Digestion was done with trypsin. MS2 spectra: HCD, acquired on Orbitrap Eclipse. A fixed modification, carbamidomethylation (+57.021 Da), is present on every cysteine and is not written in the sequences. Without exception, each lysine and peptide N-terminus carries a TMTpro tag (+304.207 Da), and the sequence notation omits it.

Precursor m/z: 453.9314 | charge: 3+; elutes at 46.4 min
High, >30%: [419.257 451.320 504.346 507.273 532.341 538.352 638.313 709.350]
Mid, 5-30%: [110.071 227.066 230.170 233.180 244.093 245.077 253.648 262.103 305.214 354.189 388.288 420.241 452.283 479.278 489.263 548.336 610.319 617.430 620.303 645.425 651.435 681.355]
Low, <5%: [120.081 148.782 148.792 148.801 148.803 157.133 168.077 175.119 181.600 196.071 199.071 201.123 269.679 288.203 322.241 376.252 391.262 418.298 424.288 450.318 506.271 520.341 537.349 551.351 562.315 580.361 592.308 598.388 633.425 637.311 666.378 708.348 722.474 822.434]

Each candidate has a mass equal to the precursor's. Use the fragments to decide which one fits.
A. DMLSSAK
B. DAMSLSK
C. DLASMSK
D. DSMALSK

Answer: D (DSMALSK).

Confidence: 0.99
Annotation:
mz,ion
201.123,int LS
269.679,y2++
305.214,tag ion
420.241,b1
451.320,y1
479.278,a2
489.263,b2-H2O
507.273,b2
520.341,y2-H2O
538.352,y2
610.319,a3
620.303,b3-H2O
633.425,y3-H2O
638.313,b3
651.435,y3
681.355,a4
709.350,b4
722.474,y4
822.434,b5